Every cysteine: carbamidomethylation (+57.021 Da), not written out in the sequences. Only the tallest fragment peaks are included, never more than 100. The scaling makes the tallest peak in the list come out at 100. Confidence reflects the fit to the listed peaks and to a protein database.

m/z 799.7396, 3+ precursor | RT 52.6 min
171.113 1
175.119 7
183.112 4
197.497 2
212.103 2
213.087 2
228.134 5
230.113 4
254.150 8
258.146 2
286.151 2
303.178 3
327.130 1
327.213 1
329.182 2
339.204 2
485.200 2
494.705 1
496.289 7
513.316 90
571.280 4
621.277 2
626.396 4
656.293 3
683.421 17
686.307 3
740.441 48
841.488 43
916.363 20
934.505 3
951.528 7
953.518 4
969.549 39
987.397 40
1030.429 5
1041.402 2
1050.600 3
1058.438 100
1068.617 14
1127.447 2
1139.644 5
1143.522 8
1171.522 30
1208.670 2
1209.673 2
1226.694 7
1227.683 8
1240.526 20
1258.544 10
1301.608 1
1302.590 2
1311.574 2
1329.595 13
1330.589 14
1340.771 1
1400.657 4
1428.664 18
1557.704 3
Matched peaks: y1 175.119, y2 303.178, y4 513.316, y5 626.396, y6 683.421, y7 740.441, y8 841.488, y9 969.549, y10 1068.617, y11 1139.644, y12 1226.694, b3 327.213, b5 571.280, b5^2 286.151, b6 686.307, b8 916.363, b9 987.397, b10 1058.438, b11 1171.522, b12 1258.544, b13 1329.595, b14 1428.664, y4-NH3 496.289, y9-H2O 951.528, y10-H2O 1050.600, y12-H2O 1208.670, y12-NH3 1209.673, b9-H2O^2 485.200, b10-NH3 1041.402, b12-H2O 1240.526, b12-NH3^2 621.277, b13-H2O 1311.574, b13-H2O^2 656.293, a11 1143.522, a14 1400.657, int AV 171.113, int QT-H2O 212.103, int VQ 228.134, int QT 230.113, int SAV 258.146, int VQT 329.182, int PIQ 339.204, b13 M+1 1330.589
Possible peptides:
* RAVEDDDDAAISAVQTGGIPIQR (high)
Mods: none
From protein: non-specific serine/threonine protein kinase (SMACR_02921, A0A8S8ZXD3)
Precursor neutral mass: 2396.197 Da

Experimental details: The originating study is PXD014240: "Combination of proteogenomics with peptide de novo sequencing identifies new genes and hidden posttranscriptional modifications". The sample was taken from Sordaria macrospora. Recorded for this sample: strain: R19027 (wild type); genotype: wild type; genome: PRJNA391581; material: mycelium; time: 7 days; medium: BMM liquid medium; method: trypsin digestion, pH 8. Enzyme used for proteolysis: trypsin.